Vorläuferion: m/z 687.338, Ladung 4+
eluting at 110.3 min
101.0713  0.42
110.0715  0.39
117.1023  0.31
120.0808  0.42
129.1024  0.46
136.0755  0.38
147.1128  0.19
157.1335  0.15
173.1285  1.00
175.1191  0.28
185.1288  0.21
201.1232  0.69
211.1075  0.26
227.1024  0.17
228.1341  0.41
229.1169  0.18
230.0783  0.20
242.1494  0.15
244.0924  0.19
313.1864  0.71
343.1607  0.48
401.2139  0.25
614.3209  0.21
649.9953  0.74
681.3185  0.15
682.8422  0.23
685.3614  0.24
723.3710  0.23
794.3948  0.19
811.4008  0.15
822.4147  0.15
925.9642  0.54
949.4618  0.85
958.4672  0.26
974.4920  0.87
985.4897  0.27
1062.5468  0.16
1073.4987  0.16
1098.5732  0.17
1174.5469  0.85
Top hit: VQDINDNPPEFLHEIYHANVPER (prob. 99%)
Mods: none
Chemical formula: C122H180N34O39
Calculated mass: 2745.3147 Da
Share of listed intensity explained: 57%
Cleavages seen: 12 of 22
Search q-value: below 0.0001
Species: Mus musculus
Precursor neutral mass: 2745.323 Da
Order taken from the database: V1-Q2, I4-N7, P9-L12, H13-E14, N19-V20, P21-E22
Peaks accounted for:
974.4920 y16²⁺
649.9953 y16³⁺
201.1232 internal DI-CO
925.9642 y15²⁺
343.1607 b3
120.0808 imm F
101.0713 imm Q
228.1341 b2
110.0715 imm H
136.0755 imm Y
175.1191 y1
985.4897 y8
211.1075 b2-NH3
401.2139 y3
685.3614 y6
682.8422 y11²⁺
614.3209 y5
230.0783 internal ND
244.0924 internal QD
229.1169 internal DI
1098.5732 y9
227.1024 internal PE
822.4147 y7
Likely also present: ALQLPEPDLEIH, 2+, precursor 687.87. Ions: b2 185.1288, b3 313.1864, y6 723.3710, y8 949.4618, y9 1062.5468

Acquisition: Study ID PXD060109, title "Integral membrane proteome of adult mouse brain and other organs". Sample from Mus musculus. Experimental condition: genotype: wild type; material: forebrain; extract: integral membrane fraction (carbonate-extracted); time: adult. Proteolysis: trypsin.